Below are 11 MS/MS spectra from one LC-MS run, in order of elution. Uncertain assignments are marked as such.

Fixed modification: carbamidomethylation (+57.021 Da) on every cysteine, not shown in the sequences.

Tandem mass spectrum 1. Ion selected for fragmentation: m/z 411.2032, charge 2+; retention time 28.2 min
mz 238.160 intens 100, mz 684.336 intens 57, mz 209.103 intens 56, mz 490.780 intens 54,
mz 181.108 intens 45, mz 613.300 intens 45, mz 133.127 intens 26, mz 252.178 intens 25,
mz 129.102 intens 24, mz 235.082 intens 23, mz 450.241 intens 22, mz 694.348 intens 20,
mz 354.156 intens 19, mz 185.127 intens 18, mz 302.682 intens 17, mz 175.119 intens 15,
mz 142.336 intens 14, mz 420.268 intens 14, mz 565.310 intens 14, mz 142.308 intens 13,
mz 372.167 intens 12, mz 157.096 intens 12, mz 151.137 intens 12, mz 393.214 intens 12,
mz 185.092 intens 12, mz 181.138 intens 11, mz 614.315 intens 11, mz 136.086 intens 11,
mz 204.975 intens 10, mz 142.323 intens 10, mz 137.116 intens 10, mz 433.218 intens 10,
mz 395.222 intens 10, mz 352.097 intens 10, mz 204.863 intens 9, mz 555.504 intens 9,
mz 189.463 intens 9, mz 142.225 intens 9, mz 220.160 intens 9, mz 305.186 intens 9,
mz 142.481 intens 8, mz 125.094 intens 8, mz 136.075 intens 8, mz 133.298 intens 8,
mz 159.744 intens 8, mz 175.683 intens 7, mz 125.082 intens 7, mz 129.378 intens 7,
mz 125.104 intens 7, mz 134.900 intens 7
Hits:
1. HAYPDGR(+6) [99%]
Elemental formula: C29[13C]6H50N12O11
Cleavages seen: 5 of 6
Order not shown by the fragments: P4-D5
Ion assignments: {"181.138": "y1", "238.160": "y2", "450.241": "y4", "613.300": "y5", "684.336": "y6", "209.103": "b2", "372.167": "b3", "433.218": "y4-NH3", "354.156": "b3-H2O", "181.108": "a2", "136.075": "immonium Y"}

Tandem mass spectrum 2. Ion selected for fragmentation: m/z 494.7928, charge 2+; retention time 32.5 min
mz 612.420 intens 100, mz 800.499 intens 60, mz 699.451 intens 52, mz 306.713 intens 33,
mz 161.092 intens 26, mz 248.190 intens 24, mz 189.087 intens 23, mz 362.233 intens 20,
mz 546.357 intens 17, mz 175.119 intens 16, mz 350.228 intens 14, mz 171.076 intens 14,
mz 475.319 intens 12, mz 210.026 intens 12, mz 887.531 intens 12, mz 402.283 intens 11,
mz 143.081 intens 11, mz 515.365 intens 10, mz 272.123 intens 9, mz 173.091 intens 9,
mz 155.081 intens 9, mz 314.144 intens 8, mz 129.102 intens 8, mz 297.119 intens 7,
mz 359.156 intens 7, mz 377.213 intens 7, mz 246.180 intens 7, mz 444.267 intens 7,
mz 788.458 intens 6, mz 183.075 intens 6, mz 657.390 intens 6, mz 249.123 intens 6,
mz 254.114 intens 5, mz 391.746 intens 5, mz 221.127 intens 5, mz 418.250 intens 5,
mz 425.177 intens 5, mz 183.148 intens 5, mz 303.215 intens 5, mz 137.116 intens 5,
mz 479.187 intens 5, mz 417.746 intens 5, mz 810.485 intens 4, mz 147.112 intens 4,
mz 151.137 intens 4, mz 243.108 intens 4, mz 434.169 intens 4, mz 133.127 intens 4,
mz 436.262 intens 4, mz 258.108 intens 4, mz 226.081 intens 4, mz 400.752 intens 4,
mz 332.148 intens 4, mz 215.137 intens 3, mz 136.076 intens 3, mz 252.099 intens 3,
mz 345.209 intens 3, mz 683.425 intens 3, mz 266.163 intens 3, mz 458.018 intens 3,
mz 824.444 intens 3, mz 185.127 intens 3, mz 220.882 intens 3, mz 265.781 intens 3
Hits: unassigned

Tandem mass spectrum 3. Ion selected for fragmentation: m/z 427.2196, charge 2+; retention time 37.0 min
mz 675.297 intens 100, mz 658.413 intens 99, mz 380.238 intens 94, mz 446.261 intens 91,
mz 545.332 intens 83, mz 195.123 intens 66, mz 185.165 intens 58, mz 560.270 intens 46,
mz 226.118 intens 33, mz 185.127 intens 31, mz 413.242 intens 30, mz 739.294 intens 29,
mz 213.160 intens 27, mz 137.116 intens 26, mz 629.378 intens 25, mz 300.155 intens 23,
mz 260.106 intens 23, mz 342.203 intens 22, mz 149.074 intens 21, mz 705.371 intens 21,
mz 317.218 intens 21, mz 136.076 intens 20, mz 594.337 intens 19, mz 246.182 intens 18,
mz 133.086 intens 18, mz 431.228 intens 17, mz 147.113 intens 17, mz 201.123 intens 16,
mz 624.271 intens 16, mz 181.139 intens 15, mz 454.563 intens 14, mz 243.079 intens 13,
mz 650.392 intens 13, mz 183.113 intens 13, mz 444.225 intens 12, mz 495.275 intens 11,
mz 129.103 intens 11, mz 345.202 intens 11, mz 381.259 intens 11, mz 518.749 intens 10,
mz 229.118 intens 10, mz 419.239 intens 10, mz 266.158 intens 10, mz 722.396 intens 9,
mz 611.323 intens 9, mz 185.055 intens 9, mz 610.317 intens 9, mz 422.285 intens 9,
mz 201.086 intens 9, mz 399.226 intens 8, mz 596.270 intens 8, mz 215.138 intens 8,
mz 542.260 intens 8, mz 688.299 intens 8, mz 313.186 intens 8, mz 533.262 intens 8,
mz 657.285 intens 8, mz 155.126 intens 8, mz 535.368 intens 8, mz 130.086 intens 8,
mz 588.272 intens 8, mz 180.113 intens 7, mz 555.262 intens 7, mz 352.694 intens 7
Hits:
1. MQVDPQK(+8) [90%]
Elemental formula: C29[13C]6H60N8[15N]2O12S
Cleavages seen: 5 of 6
From protein: Solute carrier family 25 member 3 (SLC25A3, Q00325)
Order not shown by the fragments: P5-Q6
Ion assignments: {"155.126": "y1", "380.238": "y3", "495.275": "y4", "594.337": "y5", "722.396": "y6", "260.106": "b2", "137.116": "y1-H2O", "266.158": "y2-NH3", "705.371": "y6-NH3", "352.694": "y6-H2O²⁺", "243.079": "b2-NH3"}

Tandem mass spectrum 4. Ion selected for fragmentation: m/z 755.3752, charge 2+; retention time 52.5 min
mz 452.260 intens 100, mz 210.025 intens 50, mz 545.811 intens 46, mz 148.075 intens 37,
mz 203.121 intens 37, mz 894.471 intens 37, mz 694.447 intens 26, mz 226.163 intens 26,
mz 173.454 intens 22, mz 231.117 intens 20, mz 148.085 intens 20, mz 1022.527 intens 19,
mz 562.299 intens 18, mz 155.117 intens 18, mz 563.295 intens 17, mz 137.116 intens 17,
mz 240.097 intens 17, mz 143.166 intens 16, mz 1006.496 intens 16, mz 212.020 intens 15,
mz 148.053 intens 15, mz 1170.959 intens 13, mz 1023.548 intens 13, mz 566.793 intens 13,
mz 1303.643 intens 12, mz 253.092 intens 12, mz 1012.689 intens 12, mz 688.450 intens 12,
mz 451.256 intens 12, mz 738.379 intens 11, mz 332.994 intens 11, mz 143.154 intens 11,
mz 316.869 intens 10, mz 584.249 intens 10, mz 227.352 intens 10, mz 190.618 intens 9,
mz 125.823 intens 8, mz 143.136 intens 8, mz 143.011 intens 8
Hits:
1. VMEQQSNLQPEAK(+8) [85%]
Elemental formula: C56[13C]6H104N16[15N]2O23S
Cleavages seen: 5 of 12
From protein: MAX gene-associated protein (MGA, Q8IWI9)
Order not shown by the fragments: V1-M2, E3-Q4, S6-Q9, P10-E11, A12-K13
Ion assignments: {"226.163": "y2", "452.260": "y4", "894.471": "y8", "1022.527": "y9", "231.117": "b2", "137.116": "y1-H2O", "562.299": "y5-H2O", "563.295": "y5-NH3", "566.793": "y10-H2O²⁺", "203.121": "a2"}

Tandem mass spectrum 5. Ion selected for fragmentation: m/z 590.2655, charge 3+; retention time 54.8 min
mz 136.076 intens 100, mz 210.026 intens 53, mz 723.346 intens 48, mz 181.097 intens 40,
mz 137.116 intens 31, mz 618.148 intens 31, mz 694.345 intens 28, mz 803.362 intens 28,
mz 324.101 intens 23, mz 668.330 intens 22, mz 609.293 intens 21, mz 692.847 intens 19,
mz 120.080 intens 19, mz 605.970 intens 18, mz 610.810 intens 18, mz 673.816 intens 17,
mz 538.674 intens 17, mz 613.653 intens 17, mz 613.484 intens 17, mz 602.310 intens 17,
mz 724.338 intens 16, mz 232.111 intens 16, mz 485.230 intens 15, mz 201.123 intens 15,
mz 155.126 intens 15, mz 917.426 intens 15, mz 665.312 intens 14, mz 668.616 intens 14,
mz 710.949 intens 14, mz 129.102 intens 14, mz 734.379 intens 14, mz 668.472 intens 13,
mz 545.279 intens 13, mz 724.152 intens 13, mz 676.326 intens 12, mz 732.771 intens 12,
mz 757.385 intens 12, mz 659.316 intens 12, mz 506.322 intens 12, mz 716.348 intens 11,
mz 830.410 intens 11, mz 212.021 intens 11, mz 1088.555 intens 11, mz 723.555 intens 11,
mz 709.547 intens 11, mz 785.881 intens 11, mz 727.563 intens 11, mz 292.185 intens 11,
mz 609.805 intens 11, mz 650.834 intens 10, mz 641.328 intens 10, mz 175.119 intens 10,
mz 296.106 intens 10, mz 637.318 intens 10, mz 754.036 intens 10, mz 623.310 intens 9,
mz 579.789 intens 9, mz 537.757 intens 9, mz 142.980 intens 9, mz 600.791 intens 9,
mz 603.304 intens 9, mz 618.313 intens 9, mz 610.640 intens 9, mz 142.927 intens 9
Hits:
1. YCVEEEEK(+8)AAEMHK(+8) [99%]
Elemental formula: C61[13C]12H113N15[15N]4O27S2
Cleavages seen: 9 of 13
From protein: General transcription factor II-I (GTF2I, P78347)
Order not shown by the fragments: E6-K8, A10-M12
Ion assignments: {"155.126": "y1", "292.185": "y2", "623.310": "y5", "694.345": "y6", "1088.555": "y9", "609.293": "y10²⁺", "673.816": "y11²⁺", "723.346": "y12²⁺", "803.362": "y13²⁺", "324.101": "b2", "137.116": "y1-H2O", "676.326": "y6-H2O", "600.791": "y10-NH3²⁺", "665.312": "y11-NH3²⁺", "296.106": "a2", "136.076": "immonium Y"}

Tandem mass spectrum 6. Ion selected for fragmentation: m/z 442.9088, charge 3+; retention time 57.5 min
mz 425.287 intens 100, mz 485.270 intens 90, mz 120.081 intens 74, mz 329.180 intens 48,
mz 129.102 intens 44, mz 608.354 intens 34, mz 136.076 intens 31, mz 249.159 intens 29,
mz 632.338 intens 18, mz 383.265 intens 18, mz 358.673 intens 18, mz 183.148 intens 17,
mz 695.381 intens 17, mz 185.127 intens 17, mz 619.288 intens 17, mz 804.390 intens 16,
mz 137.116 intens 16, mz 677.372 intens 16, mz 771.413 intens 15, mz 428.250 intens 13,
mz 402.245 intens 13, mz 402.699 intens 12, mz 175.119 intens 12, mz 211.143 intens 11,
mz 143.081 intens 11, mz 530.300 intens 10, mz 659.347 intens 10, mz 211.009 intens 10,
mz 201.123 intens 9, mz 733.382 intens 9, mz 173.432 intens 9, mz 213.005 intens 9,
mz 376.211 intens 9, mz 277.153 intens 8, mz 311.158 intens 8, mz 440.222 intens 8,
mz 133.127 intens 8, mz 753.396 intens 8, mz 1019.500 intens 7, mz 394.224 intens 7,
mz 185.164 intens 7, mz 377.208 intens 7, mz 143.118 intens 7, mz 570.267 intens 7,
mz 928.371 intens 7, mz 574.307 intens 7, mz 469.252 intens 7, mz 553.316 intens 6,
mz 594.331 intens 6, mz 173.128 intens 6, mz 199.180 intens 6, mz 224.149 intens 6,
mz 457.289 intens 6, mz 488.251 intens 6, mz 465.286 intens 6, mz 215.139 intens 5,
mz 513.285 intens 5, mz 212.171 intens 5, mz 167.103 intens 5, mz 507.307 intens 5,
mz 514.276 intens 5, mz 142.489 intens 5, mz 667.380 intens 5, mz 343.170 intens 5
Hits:
1. K(+8)LNTETFGVSGR(+10) [99%]
Elemental formula: C44[13C]12H93N11[15N]6O19
Cleavages seen: 7 of 11
From protein: Protein LSM14 homolog B (LSM14B, Q9BX40)
Order not shown by the fragments: K1-T4, S10-G11
Ion assignments: {"185.127": "y1", "329.180": "y3", "428.250": "y4", "485.270": "y5", "632.338": "y6", "733.382": "y7", "465.286": "b4", "594.331": "b5", "695.381": "b6", "677.372": "b6-H2O", "120.081": "immonium F"}

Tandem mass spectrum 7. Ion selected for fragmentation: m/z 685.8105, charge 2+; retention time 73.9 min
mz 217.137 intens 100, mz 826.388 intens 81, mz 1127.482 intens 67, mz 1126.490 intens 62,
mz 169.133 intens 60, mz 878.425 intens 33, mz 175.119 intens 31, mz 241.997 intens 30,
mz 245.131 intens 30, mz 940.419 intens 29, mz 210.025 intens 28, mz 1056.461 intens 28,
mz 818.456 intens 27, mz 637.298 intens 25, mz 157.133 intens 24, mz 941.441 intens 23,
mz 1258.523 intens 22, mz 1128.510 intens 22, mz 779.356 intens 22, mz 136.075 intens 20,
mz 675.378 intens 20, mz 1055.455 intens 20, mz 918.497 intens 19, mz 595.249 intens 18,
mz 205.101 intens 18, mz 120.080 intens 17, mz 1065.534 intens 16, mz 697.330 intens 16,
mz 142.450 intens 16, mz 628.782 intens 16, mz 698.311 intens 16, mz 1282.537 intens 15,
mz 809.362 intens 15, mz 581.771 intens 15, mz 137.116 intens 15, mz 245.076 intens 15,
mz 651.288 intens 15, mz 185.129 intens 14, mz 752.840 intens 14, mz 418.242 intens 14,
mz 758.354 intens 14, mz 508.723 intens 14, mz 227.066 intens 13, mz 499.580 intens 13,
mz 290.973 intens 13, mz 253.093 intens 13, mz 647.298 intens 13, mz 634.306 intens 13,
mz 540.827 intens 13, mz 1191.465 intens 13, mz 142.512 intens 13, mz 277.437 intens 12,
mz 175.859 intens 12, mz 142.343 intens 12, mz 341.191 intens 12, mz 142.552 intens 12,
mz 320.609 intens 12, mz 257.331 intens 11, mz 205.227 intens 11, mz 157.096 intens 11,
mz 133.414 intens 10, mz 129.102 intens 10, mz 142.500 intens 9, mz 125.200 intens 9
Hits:
1. IMADNPSWDGEK(+8) [85%]
Elemental formula: C52[13C]6H87N13[15N]2O21S
Cleavages seen: 5 of 11
From protein: Pre-mRNA-processing-splicing factor 8 (PRPF8, Q6P2Q9)
Order not shown by the fragments: I1-M2, P6-D9, G10-K12
Ion assignments: {"341.191": "y3", "826.388": "y7", "940.419": "y8", "1055.455": "y9", "1126.490": "y10", "245.131": "b2", "137.116": "y1-H2O", "809.362": "y7-NH3", "217.137": "a2"}

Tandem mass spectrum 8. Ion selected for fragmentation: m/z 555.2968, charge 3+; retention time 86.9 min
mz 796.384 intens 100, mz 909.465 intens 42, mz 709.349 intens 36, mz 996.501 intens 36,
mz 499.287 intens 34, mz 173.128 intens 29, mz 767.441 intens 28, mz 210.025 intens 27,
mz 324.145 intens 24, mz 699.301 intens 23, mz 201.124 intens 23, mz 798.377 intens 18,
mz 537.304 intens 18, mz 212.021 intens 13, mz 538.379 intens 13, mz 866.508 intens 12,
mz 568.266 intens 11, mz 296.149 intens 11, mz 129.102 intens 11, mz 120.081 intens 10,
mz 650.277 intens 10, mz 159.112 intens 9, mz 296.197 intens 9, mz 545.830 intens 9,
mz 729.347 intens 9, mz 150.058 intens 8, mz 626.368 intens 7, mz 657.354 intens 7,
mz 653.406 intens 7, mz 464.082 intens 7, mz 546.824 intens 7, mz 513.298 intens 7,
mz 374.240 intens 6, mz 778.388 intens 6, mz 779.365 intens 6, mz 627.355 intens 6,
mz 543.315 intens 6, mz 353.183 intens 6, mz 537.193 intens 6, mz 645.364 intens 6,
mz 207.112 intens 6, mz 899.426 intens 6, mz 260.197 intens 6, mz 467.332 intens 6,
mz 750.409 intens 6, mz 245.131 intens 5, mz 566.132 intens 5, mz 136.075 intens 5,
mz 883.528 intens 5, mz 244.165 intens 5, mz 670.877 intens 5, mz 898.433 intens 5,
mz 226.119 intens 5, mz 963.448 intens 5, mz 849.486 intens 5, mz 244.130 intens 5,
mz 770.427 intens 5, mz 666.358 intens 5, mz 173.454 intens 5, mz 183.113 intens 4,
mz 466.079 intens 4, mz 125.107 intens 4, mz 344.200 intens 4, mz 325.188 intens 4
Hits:
1. HWPFMVVNDAGR(+6)PK(+4) [99%]
Elemental formula: C70[13C]6H108[2H]4N22O18S
Cleavages seen: 8 of 13
From protein: Heat shock cognate 71 kDa protein (HSPA8, P11142)
Order not shown by the fragments: H1-W2, P3-F4, G11-K14
Ion assignments: {"467.332": "y4", "538.379": "y5", "653.406": "y6", "767.441": "y7", "866.508": "y8", "670.877": "y12²⁺", "324.145": "b2", "568.266": "b4", "699.301": "b5", "798.377": "b6", "750.409": "y7-NH3", "849.486": "y8-NH3", "296.149": "a2", "120.081": "immonium F"}

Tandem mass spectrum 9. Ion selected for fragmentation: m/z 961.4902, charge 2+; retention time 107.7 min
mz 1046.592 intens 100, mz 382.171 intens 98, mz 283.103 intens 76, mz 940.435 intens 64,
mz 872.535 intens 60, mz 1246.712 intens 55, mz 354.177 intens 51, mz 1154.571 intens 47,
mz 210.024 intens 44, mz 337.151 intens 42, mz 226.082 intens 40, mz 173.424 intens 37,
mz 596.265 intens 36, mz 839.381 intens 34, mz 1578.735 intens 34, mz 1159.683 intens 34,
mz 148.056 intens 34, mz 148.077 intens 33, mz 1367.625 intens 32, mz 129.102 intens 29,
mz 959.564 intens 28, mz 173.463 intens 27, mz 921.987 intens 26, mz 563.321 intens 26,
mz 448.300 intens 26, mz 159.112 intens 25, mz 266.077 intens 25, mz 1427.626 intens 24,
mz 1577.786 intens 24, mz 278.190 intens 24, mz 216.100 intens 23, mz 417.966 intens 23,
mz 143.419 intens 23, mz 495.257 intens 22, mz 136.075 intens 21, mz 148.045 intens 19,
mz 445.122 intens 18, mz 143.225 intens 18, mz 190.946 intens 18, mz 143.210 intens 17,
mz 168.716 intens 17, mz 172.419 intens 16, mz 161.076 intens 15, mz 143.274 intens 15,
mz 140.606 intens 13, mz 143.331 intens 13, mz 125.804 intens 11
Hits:
1. AGMSSNQSISSPVLDAVPR(+6) [90%]
Elemental formula: C73[13C]6H134N24O29S
Cleavages seen: 8 of 18
From protein: Serine/arginine repetitive matrix protein 2 (SRRM2, Q9UQ35)
Order not shown by the fragments: A1-Q7, P12-L14, A16-V17, P18-R19
Ion assignments: {"278.190": "y2", "448.300": "y4", "563.321": "y5", "872.535": "y8", "959.564": "y9", "1046.592": "y10", "1159.683": "y11", "1246.712": "y12"}

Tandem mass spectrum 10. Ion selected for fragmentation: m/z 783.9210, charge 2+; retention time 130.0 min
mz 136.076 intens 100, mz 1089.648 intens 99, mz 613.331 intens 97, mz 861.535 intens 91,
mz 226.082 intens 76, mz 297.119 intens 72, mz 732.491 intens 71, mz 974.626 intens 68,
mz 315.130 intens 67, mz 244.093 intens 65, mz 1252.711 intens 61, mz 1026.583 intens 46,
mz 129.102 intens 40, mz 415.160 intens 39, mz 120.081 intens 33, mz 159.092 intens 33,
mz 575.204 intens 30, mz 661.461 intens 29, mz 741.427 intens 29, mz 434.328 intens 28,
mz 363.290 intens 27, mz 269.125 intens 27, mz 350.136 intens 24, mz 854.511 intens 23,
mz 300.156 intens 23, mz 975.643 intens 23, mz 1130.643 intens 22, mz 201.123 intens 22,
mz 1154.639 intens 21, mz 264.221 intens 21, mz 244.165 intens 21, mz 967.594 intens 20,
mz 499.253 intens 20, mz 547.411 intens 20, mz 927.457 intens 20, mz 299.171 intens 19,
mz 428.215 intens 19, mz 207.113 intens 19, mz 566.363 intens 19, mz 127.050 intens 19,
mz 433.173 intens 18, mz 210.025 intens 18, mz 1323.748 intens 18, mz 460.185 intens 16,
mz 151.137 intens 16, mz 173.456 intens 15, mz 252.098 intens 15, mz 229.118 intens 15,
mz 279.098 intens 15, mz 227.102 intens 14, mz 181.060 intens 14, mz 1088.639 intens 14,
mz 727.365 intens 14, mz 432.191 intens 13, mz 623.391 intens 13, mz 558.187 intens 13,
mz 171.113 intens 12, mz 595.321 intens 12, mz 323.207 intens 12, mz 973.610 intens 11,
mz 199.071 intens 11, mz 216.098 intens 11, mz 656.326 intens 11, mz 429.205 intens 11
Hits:
1. ENAYDLEANLAVLK(+4) [99%]
Elemental formula: C69H107[2H]4N17O24
Cleavages seen: 12 of 13
From protein: Eukaryotic translation initiation factor 3 subunit K (EIF3K, Q9UBQ5)
Order not shown by the fragments: E1-N2
Ion assignments: {"151.137": "y1", "264.221": "y2", "363.290": "y3", "434.328": "y4", "547.411": "y5", "661.461": "y6", "732.491": "y7", "861.535": "y8", "974.626": "y9", "1089.648": "y10", "1252.711": "y11", "1323.748": "y12", "244.093": "b2", "315.130": "b3", "226.082": "b2-H2O", "297.119": "b3-H2O", "460.185": "b4-H2O", "575.204": "b5-H2O", "216.098": "a2", "171.113": "internal-AV", "201.123": "internal-DL-CO", "229.118": "internal-DL", "279.098": "internal-YD", "299.171": "internal-ANL", "350.136": "internal-AYD", "428.215": "internal-LEAN", "136.076": "immonium Y"}

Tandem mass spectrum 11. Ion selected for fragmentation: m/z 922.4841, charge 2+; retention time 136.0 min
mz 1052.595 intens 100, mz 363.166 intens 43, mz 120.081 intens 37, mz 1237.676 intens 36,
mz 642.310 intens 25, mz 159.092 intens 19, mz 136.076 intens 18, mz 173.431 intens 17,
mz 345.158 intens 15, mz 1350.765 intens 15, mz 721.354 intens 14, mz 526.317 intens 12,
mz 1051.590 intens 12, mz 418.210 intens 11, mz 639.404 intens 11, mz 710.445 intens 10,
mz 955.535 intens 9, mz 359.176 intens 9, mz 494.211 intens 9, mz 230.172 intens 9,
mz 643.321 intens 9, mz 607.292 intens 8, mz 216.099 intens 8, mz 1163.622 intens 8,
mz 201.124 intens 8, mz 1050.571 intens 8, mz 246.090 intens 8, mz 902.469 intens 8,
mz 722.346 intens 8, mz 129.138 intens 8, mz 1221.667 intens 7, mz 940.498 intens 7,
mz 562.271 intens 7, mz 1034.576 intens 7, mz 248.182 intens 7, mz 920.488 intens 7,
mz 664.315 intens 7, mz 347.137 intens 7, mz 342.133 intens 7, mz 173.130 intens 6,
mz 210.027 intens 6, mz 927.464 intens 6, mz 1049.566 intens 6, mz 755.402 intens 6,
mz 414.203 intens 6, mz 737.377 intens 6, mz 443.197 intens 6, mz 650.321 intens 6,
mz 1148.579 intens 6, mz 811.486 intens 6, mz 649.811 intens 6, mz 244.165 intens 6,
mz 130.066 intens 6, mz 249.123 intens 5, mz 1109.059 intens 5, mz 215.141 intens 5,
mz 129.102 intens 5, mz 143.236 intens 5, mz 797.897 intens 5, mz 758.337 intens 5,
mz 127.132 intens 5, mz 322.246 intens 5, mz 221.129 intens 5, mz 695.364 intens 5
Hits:
1. FTNMLGQPGSTALDLFK(+4) [99%]
Elemental formula: C83H126[2H]4N20O25S
Cleavages seen: 11 of 16
From protein: Pre-mRNA-processing factor 40 homolog A (PRPF40A, O75400)
Order not shown by the fragments: F1-T2, G9-S10, D14-K17
Ion assignments: {"526.317": "y4", "639.404": "y5", "710.445": "y6", "811.486": "y7", "955.535": "y9", "1052.595": "y10", "1237.676": "y12", "1350.765": "y13", "249.123": "b2", "363.166": "b3", "494.211": "b4", "607.292": "b5", "664.315": "b6", "1034.576": "y10-H2O", "1163.622": "y11-NH3", "345.158": "b3-H2O", "221.129": "a2", "216.099": "internal-TN", "246.090": "internal-NM", "347.137": "internal-TNM", "359.176": "internal-NML", "120.081": "immonium F"}

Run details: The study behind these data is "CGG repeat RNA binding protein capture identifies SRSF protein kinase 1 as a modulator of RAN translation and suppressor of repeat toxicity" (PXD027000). The sample originates from Homo sapiens. Experimental condition: strain: HEK293T; material: cells; extract: FLAG pull-down of PP7-tagged RNA. The protease here was trypsin. How were the spectra acquired? On Orbitrap Fusion, using HCD.